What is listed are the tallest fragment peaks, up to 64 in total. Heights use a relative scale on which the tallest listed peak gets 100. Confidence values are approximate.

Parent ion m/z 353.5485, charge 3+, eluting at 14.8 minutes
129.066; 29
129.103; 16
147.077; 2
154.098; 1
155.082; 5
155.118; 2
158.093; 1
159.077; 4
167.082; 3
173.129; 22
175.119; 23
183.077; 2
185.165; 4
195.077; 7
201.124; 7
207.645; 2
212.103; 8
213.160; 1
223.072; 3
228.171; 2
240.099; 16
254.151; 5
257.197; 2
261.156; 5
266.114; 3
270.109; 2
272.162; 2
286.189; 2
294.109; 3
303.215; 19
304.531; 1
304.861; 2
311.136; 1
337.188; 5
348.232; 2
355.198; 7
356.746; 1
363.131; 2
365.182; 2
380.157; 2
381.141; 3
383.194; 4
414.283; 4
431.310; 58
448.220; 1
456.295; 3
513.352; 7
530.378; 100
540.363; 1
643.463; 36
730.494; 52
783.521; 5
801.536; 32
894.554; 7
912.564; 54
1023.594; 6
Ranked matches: {"EQASIVKKR": "almost certain, 99%"}
Modifications: none; Theoretical neutral mass: 1057.6244 Da; Error: -0.7 ppm; Intensity explained: 78%; Cleavages seen: 7 of 8; Species: Homo sapiens
Peaks accounted for: 175.119 -> y1 +R, 303.215 -> y2 +K, 431.310 -> y3 +K, 530.378 -> y4 +V, 643.463 -> y5 +I, 730.494 -> y6 +S, 801.536 -> y7 +A, 158.093 -> y1-NH3, 286.189 -> y2-NH3, 414.283 -> y3-NH3, 207.645 -> y3-NH3²⁺, 513.352 -> y4-NH3, 356.746 -> y6-H2O²⁺, 783.521 -> y7-H2O, 912.564 -> y8-NH3, 456.295 -> y8-H2O²⁺, 240.099 -> b2-H2O, 311.136 -> b3-H2O, 159.077 -> internal AS, 173.129 -> internal SI-CO, 185.165 -> internal IV-CO, 201.124 -> internal SI, 213.160 -> internal IV, 228.171 -> internal VK, 254.151 -> internal ASI-H2O, 257.197 -> internal KK, 272.162 -> internal ASI

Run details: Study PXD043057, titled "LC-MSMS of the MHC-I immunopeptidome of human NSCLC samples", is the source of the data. The sample originates from Homo sapiens. Sample conditions: material: lung tumor tissue; clinical group: non-small cell lung carcinoma; extract: MHC class I immunoprecipitation (W6/32), eluted peptides. Enzyme field: none; sample not digested. For these measurements the instrument was orbitrap.